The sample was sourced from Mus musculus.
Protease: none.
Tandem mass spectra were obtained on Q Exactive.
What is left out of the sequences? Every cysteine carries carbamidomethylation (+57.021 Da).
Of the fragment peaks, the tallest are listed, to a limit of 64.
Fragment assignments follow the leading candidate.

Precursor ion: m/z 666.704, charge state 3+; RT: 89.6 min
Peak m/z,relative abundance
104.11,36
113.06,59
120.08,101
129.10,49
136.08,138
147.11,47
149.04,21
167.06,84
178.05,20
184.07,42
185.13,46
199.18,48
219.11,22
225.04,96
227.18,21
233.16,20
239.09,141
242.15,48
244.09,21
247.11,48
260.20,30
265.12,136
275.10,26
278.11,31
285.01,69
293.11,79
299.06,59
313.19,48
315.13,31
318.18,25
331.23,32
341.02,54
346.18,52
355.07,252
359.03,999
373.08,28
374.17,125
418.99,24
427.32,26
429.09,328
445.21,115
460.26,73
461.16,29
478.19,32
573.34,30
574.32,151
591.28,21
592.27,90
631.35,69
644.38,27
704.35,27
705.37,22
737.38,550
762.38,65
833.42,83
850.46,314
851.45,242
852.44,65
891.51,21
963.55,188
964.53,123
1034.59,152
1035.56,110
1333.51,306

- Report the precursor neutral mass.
  In daltons, 1997.090, from (m/z − 1.00728) × 3.

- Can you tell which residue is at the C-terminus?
  Lysine, i.e. K.

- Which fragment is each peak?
  y1 +K = 147.11; y2 +L = 260.20; y3 +A = 331.23; y5 +NE = 574.32; y6 +Y = 737.38; y7 +I = 850.46; y8 +L = 963.55; y9 +A = 1034.59; b2 +EY = 293.11; b8 = 851.45; b10 +LA = 1035.56; y1-H2O = 129.10; b2-H2O = 275.10; b3-H2O = 374.17; b4-H2O = 445.21; b5-H2O = 592.27; b6-H2O = 705.37; b7-H2O = 762.38; b8-H2O = 833.42; a2 = 265.12; int(AL) = 185.13; int(LI-CO) = 199.18; int(AF) = 219.11; int(LI) = 227.18; int(LGA) = 242.15; int(NE) = 244.09; int(YN) = 278.11; int(GALA) = 313.19; int(NEA) = 315.13; int(VAF) = 318.18; int(YNEA) = 478.19; imm(F) = 120.08; imm(Y) = 136.08

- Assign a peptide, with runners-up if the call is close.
  EYVAFLGALALIYNEALK
Conf.: almost certain

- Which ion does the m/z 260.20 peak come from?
  For m/z 260.20, the assignment is y2: the last 2 residues (LK), charge 1+.

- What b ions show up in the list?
  b2, b8 and b10.

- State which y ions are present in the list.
  y1, y2, y3, y5, y6, y7, y8 and y9.

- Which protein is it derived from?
  Protein S100-A6 (S100a6, P14069), residues 72 to 89.